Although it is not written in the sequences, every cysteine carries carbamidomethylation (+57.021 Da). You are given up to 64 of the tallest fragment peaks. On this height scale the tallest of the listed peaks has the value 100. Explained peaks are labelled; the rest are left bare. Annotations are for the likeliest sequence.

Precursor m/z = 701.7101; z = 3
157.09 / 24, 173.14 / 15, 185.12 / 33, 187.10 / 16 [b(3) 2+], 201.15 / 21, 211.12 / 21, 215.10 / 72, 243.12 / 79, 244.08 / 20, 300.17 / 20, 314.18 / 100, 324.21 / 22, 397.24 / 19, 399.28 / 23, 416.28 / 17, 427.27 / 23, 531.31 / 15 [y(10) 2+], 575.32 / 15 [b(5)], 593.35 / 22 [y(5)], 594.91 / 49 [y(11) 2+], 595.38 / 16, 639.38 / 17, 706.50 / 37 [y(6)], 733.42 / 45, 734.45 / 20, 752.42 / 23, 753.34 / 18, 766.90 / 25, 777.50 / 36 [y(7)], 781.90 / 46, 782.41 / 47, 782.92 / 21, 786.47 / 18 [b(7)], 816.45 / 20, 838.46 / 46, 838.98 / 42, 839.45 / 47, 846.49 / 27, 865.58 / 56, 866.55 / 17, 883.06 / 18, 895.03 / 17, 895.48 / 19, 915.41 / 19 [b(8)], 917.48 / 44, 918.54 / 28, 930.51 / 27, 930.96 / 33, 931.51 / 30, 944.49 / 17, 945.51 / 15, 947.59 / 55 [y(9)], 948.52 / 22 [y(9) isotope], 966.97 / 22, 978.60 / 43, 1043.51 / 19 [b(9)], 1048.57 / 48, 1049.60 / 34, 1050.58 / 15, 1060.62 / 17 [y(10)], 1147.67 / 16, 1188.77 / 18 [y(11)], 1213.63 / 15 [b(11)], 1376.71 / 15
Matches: {"KFPDSPNEQLGLAIEAVFK": "99%"}
PTMs: none | Molecular formula: C97H151N23O29 | Theoretical neutral mass: 2102.1048 Da | Matched intensity: 20% | Cleavages seen: 10 of 18 | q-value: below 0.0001 | Species: Nitrosopumilus maritimus | Residues the ladder does not order: K1-P3, D4-S5, P6-N7, E15-K19

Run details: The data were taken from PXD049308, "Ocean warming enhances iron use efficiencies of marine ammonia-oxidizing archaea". This one is from Nitrosopumilus maritimus SCM1. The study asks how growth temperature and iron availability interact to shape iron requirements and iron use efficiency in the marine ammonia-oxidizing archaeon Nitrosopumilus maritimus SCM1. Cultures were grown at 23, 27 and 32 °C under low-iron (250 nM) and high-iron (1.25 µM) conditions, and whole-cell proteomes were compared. Sample details: strain: SCM1; material: whole cells; medium: trace metal clean medium with 1 mM ammonia. The proteins were cleaved with trypsin. Spectra were acquired on Orbitrap Fusion. Fragment tolerance: 0.5 m/z.